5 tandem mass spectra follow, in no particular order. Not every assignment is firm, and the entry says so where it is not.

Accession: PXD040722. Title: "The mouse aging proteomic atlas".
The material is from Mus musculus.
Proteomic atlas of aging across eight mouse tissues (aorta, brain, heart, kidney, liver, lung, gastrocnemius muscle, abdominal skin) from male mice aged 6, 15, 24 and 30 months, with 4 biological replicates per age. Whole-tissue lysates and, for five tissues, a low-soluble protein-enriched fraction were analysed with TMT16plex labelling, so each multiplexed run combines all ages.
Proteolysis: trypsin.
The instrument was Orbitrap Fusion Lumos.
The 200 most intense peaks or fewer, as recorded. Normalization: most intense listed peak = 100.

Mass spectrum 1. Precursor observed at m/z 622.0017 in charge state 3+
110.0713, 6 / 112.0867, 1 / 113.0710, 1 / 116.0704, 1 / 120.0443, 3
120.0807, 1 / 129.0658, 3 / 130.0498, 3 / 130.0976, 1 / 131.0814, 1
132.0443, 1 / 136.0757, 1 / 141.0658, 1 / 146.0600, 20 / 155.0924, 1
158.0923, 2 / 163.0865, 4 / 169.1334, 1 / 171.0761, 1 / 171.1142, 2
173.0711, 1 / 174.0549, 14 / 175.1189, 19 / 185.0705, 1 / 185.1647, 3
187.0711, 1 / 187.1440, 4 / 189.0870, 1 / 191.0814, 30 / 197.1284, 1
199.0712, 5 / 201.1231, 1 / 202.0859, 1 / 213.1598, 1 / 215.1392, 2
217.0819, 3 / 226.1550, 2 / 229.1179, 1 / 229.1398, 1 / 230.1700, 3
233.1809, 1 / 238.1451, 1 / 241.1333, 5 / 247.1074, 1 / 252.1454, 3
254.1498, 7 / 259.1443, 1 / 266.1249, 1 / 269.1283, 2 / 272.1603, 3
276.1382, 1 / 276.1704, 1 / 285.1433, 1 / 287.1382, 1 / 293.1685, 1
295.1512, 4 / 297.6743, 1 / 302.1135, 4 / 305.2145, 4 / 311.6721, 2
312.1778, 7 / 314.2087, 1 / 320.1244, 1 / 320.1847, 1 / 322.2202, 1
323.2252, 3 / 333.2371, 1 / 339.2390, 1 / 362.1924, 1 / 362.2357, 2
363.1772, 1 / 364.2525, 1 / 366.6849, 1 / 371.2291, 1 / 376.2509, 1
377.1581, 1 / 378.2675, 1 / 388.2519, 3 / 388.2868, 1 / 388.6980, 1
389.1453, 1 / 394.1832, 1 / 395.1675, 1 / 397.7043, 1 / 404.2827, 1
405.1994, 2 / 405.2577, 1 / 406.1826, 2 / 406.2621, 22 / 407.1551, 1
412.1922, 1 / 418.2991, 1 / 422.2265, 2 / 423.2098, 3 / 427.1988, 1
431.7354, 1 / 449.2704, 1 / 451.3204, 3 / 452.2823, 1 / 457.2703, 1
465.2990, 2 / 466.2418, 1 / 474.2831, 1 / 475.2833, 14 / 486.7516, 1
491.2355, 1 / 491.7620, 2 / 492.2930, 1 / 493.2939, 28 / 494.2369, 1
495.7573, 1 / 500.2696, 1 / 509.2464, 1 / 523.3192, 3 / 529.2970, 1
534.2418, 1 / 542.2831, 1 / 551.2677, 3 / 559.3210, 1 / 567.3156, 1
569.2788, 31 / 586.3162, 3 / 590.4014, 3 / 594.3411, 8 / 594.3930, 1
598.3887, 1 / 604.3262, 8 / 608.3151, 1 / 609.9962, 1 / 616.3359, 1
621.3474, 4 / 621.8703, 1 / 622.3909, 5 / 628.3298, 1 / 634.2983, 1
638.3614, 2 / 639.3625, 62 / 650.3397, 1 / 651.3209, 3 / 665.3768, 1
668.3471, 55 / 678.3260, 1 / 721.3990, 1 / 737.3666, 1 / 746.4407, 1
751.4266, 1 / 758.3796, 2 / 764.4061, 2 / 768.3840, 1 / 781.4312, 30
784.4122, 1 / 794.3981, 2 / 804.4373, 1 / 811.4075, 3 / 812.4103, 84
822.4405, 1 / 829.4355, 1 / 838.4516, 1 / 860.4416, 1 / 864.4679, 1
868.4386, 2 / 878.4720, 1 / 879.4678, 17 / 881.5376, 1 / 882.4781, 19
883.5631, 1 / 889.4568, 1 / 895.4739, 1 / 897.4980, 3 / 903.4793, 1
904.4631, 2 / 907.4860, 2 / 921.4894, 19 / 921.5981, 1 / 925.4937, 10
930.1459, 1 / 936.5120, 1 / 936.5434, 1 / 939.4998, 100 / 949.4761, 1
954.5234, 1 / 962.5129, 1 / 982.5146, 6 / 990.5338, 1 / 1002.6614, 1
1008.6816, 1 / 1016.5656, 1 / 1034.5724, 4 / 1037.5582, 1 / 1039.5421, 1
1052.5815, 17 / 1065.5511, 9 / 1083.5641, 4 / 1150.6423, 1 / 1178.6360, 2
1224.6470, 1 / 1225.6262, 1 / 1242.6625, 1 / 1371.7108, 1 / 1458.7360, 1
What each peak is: 175.1189 is y1 | 312.1778 is y2 | 569.2788 is y4 | 285.1433 is y4^2+ | 668.3471 is y5 | 781.4312 is y6 | 882.4781 is y7 | 939.4998 is y8 | 1052.5815 is y9 | 1242.6625 is y10 | 1371.7108 is y11 | 1458.7360 is y12 | 406.2621 is b1 | 493.2939 is b2 | 812.4103 is b4 | 925.4937 is b5 | 982.5146 is b6 | 1083.5641 is b7 | 158.0923 is y1-NH3 | 295.1512 is y2-NH3 | 422.2265 is y3-H2O | 423.2098 is y3-NH3 | 551.2677 is y4-H2O | 276.1382 is y4-H2O^2+ | 650.3397 is y5-H2O | 651.3209 is y5-NH3 | 764.4061 is y6-NH3 | 864.4679 is y7-H2O | 921.4894 is y8-H2O | 1034.5724 is y9-H2O | 1224.6470 is y10-H2O | 1225.6262 is y10-NH3 | 475.2833 is b2-H2O | 604.3262 is b3-H2O | 794.3981 is b4-H2O | 907.4860 is b5-H2O | 1065.5511 is b7-H2O | 1178.6360 is b8-H2O | 378.2675 is a1 | 465.2990 is a2 | 594.3411 is a3 | 784.4122 is a4 | 897.4980 is a5 | 954.5234 is a6 | 171.1142 is IG internal | 185.1647 is IV-CO internal | 187.1440 is TI-CO internal | 189.0870 is SE-CO internal | 197.1284 is TI-H2O internal | 199.0712 is SE-H2O internal | 201.1231 is VE-CO internal | 213.1598 is IV internal | 215.1392 is TI internal | 217.0819 is SE internal | 229.1179 is VE internal | 254.1498 is IGT-H2O internal | 266.1249 is QH internal | 272.1603 is IGT internal | 302.1135 is EW(+3.99)-H2O internal | 314.2087 is TIV internal | 320.1244 is EW(+3.99) internal | 371.2291 is GTIV internal | 377.1581 is EQH-H2O internal | 389.1453 is SEW(+3.99)-H2O internal | 395.1675 is EQH internal | 407.1551 is SEW(+3.99) internal | 494.2369 is VEQH internal | 110.0713 is Imm-H | 112.0867 is Imm-R-NH3 | 305.2145 is tag ion
Candidates:
  (+304.21)-TSEW(+3.99)IGTIVEQHR, probability 45%
  (+304.21)-TSEW(+3.99)IGTLVEQHR, probability 45%
I/L variants: identical fragment masses.

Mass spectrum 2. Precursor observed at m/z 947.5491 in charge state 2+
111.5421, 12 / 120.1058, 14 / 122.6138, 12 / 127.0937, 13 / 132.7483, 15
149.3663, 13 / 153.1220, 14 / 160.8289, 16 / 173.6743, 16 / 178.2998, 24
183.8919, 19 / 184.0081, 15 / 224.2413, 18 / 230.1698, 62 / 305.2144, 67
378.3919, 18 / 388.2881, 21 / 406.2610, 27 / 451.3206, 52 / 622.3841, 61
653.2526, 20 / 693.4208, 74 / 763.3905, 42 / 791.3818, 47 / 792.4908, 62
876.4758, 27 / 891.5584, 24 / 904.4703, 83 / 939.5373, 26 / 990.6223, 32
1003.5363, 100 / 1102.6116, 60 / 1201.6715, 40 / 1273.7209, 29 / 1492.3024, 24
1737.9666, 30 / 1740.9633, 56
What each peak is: 451.3206 is y1 | 622.3841 is y3 | 693.4208 is y4 | 792.4908 is y5 | 891.5584 is y6 | 990.6223 is y7 | 406.2610 is b1 | 791.3818 is b5 | 904.4703 is b6 | 1003.5363 is b7 | 1102.6116 is b8 | 1201.6715 is b9 | 763.3905 is a5 | 876.4758 is a6 | 305.2144 is tag ion
Candidates:
  (+304.21)-TSD(-18.01)NSIVVVAGNK(+304.21), probability 40%
  (+304.21)-TSDNS(-18.01)IVVVAGNK(+304.21), probability 25%
  (+304.21)-TS(-18.01)DNSIVVVAGNK(+304.21), probability 20%
The peaks do not settle the modification site.

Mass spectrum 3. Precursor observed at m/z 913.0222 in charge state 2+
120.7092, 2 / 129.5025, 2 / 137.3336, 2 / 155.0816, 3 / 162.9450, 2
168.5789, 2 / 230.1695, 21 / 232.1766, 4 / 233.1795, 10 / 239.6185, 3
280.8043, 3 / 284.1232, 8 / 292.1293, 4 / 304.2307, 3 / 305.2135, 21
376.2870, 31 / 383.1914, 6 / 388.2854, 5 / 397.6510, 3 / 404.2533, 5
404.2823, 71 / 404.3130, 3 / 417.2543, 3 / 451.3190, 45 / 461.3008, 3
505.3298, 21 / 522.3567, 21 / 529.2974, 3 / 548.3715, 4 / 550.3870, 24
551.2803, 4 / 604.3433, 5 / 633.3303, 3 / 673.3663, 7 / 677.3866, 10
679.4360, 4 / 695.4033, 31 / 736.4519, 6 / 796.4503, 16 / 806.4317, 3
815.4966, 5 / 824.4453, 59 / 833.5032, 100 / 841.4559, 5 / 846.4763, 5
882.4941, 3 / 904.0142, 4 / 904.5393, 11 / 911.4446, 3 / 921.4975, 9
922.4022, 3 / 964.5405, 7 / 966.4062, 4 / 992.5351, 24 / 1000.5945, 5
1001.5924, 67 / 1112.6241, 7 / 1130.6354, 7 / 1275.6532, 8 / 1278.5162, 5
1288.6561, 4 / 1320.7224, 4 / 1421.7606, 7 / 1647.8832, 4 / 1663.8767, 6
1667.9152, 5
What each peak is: 451.3190 is y1 | 550.3870 is y2 | 679.4360 is y3 | 736.4519 is y4 | 833.5032 is y5 | 417.2543 is y5^2+ | 904.5393 is y6 | 1001.5924 is y7 | 1130.6354 is y8 | 1421.7606 is y10 | 404.2823 is b1 | 505.3298 is b2 | 695.4033 is b3 | 824.4453 is b4 | 921.4975 is b5 | 992.5351 is b6 | 1275.6532 is b9 | 815.4966 is y5-H2O | 1112.6241 is y8-H2O | 677.3866 is b3-H2O | 806.4317 is b4-H2O | 376.2870 is a1 | 796.4503 is a4 | 964.5405 is a6 | 904.0142 is p-H2O^2+ | 155.0816 is PG internal | 284.1232 is PGE internal | 292.1293 is TW(+3.99) internal | 383.1914 is PGEV internal | 551.2803 is PAPGEV internal | 305.2135 is tag ion
Candidates:
  (+304.21)-VTW(+3.99)EPAPGEVK(+304.21), probability 90%
Modified residues: a TMTpro tag on the N-terminus, oxidation to kynurenine on W3 and a TMTpro tag on K11
Mass error: +1.1 ppm

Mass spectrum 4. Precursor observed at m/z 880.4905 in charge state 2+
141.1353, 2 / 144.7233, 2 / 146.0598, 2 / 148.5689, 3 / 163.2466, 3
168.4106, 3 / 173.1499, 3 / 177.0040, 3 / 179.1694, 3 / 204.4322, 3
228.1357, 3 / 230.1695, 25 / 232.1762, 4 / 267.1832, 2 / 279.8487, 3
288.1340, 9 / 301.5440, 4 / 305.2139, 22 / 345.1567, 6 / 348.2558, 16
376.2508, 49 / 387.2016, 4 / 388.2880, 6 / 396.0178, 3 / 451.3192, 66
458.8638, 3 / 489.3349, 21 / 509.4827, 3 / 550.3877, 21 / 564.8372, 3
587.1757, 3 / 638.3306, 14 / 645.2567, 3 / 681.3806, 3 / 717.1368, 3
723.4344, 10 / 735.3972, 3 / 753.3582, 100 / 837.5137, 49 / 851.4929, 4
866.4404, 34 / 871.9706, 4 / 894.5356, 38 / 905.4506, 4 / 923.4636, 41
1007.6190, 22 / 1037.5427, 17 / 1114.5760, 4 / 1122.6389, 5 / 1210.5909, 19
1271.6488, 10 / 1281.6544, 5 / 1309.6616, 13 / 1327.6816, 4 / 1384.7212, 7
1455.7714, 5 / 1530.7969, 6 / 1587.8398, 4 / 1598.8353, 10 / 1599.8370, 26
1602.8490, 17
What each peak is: 451.3192 is y1 | 550.3877 is y2 | 837.5137 is y4 | 894.5356 is y5 | 1007.6190 is y6 | 1122.6389 is y7 | 1271.6488 is y8 | 1384.7212 is y9 | 376.2508 is b1 | 489.3349 is b2 | 638.3306 is b3 | 753.3582 is b4 | 866.4404 is b5 | 923.4636 is b6 | 1210.5909 is b8 | 1309.6616 is b9 | 723.4344 is y3-NH3 | 905.4506 is b6-H2O | 348.2558 is a1 | 871.9706 is p-NH3^2+ | 288.1340 is PW[+3.9949] internal | 345.1567 is GPW[+3.9949] internal | 387.2016 is PW[+3.9949]V internal | 305.2139 is tag ion
Candidates:
  [+304.2071]-ALC[+45.9877]DLGPW[+3.9949]VK[+304.2071], probability 40%

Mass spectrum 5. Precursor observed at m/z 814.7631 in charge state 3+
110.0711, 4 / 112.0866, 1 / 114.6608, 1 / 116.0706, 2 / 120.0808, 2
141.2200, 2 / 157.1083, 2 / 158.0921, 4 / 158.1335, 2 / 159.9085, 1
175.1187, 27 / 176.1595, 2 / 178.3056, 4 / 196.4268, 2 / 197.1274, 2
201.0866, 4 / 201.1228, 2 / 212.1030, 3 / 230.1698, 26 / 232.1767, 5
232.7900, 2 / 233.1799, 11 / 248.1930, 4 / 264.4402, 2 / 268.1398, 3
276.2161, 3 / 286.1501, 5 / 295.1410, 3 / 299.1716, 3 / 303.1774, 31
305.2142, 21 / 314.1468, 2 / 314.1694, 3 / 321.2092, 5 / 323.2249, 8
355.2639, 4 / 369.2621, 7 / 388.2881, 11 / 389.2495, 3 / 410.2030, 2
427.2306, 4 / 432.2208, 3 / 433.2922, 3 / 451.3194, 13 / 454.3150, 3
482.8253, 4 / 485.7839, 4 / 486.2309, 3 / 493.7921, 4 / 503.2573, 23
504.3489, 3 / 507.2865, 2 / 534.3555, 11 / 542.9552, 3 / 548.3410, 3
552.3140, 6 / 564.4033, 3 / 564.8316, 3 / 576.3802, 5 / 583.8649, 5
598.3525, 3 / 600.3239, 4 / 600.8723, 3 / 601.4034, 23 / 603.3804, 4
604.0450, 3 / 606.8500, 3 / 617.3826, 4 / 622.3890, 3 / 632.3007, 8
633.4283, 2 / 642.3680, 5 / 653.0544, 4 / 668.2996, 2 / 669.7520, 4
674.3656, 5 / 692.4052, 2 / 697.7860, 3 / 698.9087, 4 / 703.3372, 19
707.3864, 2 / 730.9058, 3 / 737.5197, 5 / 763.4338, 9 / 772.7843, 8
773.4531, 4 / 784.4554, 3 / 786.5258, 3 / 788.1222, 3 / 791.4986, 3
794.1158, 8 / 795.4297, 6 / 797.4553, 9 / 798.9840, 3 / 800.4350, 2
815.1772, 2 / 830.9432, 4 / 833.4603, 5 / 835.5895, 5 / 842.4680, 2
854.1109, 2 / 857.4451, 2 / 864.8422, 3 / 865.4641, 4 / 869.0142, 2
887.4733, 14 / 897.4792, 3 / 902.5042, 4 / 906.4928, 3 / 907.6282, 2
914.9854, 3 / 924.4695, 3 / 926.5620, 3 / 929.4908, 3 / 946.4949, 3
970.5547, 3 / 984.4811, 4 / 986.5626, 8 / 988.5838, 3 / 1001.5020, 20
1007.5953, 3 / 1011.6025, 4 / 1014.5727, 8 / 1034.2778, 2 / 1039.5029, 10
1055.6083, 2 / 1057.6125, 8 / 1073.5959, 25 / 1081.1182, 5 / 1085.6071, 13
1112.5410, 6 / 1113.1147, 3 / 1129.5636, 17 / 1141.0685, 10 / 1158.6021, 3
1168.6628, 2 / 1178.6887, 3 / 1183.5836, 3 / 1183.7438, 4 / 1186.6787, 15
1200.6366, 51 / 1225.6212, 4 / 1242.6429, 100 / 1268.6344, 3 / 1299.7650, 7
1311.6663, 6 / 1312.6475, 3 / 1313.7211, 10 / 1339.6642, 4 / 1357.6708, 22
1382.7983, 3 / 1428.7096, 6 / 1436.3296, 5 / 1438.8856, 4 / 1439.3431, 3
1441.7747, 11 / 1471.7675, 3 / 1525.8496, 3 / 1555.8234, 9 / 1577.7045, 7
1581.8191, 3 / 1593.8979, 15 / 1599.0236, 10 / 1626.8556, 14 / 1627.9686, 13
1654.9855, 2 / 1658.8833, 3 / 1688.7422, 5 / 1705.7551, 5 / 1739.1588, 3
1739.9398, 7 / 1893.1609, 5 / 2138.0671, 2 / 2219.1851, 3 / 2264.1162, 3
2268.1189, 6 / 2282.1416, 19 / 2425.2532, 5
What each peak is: 175.1187 is y1 | 303.1774 is y2 | 432.2208 is y3 | 503.2573 is y4 | 632.3007 is y5 | 703.3372 is y6 | 1001.5020 is y9 | 1129.5636 is y10 | 1242.6429 is y11 | 1357.6708 is y12 | 1428.7096 is y13 | 1577.7045 is y14 | 1705.7551 is y15 | 737.5197 is b1 | 369.2621 is b1^2+ | 433.2922 is b2^2+ | 1014.5727 is b3 | 1085.6071 is b4 | 1200.6366 is b5 | 1313.7211 is b6 | 1441.7747 is b7 | 1555.8234 is b8 | 1626.8556 is b9 | 1739.9398 is b10 | 157.1083 is y1-H2O | 158.0921 is y1-NH3 | 286.1501 is y2-NH3 | 486.2309 is y4-NH3 | 984.4811 is y9-NH3 | 1112.5410 is y10-NH3 | 1225.6212 is y11-NH3 | 1339.6642 is y12-H2O | 1688.7422 is y15-NH3 | 897.4792 is b11-NH3^2+ | 1057.6125 is a4 | 201.0866 is AE internal | 299.1716 is NAI internal | 314.1468 is QNA internal | 314.1694 is IAE internal | 427.2306 is LQNA internal | 112.0866 is Imm-R-NH3 | 305.2142 is tag ion
Candidates:
  [+304.2071]-K[+304.2071]QC[+45.9877]AN[+0.9840]LQNAIAEAEQR, probability 90%